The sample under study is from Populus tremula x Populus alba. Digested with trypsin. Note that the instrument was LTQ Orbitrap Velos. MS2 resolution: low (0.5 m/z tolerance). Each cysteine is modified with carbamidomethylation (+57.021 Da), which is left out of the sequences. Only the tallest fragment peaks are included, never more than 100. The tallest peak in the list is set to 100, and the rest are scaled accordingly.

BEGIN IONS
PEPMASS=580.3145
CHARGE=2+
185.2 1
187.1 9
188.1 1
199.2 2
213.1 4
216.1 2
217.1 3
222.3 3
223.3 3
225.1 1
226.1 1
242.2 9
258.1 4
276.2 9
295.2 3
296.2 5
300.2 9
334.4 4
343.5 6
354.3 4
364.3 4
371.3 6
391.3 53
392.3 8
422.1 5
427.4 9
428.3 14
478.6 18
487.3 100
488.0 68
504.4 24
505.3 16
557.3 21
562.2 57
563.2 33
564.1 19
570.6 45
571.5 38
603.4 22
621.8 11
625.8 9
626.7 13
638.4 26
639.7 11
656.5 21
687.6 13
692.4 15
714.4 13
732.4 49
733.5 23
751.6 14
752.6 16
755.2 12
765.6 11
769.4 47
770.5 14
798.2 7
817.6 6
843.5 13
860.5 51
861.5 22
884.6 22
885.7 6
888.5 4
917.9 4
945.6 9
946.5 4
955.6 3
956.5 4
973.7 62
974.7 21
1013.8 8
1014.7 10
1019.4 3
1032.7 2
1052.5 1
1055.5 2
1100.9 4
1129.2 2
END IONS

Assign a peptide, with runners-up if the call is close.
  SVLQEVLDEK, probability 99%

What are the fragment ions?
ion	m/z
b2	187.1
y2-H2O	258.1
y2	276.2
b3	300.2
y3	391.3
y3 13C	392.3
b4	428.3
y8++	487.3
y4	504.4
b5	557.3
y5	603.4
b6-H2O	638.4
b6	656.5
y6	732.4
y6 13C	733.5
b7-H2O	751.6
b7-NH3	752.6
b7	769.4
b7 13C	770.5
y7-NH3	843.5
y7	860.5
y7 13C	861.5
b8	884.6
b8 13C	885.7
y8-H2O	955.6
y8-NH3	956.5
y8	973.7
y8 13C	974.7

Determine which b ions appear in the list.
b2, b3, b4, b5, b6, b7 and b8.

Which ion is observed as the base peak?
It is y8++ at m/z 487.3: the last 8 residues (LQEVLDEK), charge 2+.